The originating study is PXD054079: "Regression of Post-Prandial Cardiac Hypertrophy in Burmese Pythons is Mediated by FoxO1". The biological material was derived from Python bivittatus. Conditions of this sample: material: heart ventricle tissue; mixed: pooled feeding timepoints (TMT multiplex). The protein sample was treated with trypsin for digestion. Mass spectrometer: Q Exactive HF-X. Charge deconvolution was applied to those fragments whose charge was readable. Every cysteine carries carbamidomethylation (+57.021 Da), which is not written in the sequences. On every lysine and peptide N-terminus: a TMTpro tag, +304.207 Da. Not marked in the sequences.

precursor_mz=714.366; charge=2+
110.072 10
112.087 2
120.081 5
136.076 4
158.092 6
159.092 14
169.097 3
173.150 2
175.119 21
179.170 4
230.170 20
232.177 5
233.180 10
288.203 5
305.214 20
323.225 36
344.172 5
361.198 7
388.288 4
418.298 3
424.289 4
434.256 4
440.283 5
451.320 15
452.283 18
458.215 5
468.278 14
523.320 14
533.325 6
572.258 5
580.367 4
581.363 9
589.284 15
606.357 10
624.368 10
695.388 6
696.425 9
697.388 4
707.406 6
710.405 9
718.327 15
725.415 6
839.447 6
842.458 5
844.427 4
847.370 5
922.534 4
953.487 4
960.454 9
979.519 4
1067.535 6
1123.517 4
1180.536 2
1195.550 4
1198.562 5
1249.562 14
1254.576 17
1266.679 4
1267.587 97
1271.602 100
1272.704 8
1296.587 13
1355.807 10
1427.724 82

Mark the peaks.
112.09 → Imm-R-NH3
136.08 → Imm-Y
158.09 → y1-NH3
159.09 → Imm-W
175.12 → y1
305.21 → whole tag
344.17 → y2-NH3
361.20 → y2
440.28 → a1
458.22 → y3-NH3
468.28 → b1
572.26 → y4-NH3
581.36 → b2
589.28 → y4
710.41 → b3
718.33 → y5
839.45 → b4
847.37 → y6
953.49 → b5
960.45 → y7
1067.54 → b6
1427.72 → precursor

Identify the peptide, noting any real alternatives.
YIEENNWR
Estimated probability: 99%
Alternative assignments: -